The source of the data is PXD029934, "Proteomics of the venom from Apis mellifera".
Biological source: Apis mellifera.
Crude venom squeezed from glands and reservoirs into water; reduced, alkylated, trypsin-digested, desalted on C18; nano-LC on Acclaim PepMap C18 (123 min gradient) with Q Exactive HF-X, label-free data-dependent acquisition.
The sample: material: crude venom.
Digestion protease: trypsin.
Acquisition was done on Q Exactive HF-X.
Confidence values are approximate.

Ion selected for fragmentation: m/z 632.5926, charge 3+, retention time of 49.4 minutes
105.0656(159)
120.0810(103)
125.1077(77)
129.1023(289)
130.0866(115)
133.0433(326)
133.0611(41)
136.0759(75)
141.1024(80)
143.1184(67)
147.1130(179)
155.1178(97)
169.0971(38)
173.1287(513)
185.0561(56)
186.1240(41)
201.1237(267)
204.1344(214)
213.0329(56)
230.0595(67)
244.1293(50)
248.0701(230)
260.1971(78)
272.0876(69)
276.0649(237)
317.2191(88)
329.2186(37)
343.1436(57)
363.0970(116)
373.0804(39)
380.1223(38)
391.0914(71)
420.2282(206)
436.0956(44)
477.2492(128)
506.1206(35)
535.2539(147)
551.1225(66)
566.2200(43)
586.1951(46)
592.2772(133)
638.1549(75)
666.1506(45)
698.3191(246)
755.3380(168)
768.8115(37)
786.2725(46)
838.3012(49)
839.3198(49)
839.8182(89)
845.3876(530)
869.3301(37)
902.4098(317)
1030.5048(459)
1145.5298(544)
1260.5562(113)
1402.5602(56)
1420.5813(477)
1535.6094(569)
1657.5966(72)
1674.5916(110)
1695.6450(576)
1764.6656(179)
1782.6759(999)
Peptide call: LSC(cam)DC(cam)DDK(cam)FYDC(cam)LK [0.50] / LSC(cam)DC(cam)DDKFYD(cam)C(cam)LK [0.20]
The peaks do not settle the modification site.
Fragment ions (first sequence):
105.0656(159) <?>
120.0810(103) <imm. F>
125.1077(77) <?>
129.1023(289) <y(1)-H2O>
130.0866(115) <y(1)-NH3>
133.0433(326) <imm. C(cam)>
133.0611(41) <?>
136.0759(75) <imm. Y>
141.1024(80) <?>
143.1184(67) <?>
147.1130(179) <y(1)>
155.1178(97) <?>
169.0971(38) <?>
173.1287(513) <a(2)>
185.0561(56) <?>
186.1240(41) <?>
201.1237(267) <b(2)>
204.1344(214) <?>
213.0329(56) <?>
230.0595(67) <SC(cam)-H2O internal>
244.1293(50) <?>
248.0701(230) <SC(cam) internal>
260.1971(78) <y(2)>
272.0876(69) <?>
276.0649(237) <C(cam)D internal>
317.2191(88) <?>
329.2186(37) <?>
343.1436(57) <b(3)-H2O>
363.0970(116) <SC(cam)D internal>
373.0804(39) <?>
380.1223(38) <?>
391.0914(71) <DC(cam)D internal>
420.2282(206) <y(3)>
436.0956(44) <C(cam)DC(cam) internal>
477.2492(128) <?>
506.1206(35) <DC(cam)DD internal>
535.2539(147) <y(4)>
551.1225(66) <C(cam)DC(cam)D internal>
566.2200(43) <?>
586.1951(46) <FYDC(cam) internal>
592.2772(133) <?>
638.1549(75) <?>
666.1506(45) <?>
698.3191(246) <y(5)>
755.3380(168) <?>
768.8115(37) <?>
786.2725(46) <?>
838.3012(49) <?>
839.3198(49) <y(12)-H2O²⁺>
839.8182(89) <y(12)-NH3²⁺>
845.3876(530) <y(6)>
869.3301(37) <?>
902.4098(317) <?>
1030.5048(459) <y(7)>
1145.5298(544) <y(8)>
1260.5562(113) <y(9)>
1402.5602(56) <?>
1420.5813(477) <y(10)>
1535.6094(569) <y(11)>
1657.5966(72) <?>
1674.5916(110) <?>
1695.6450(576) <y(12)>
1764.6656(179) <y(13)-H2O>
1782.6759(999) <y(13)>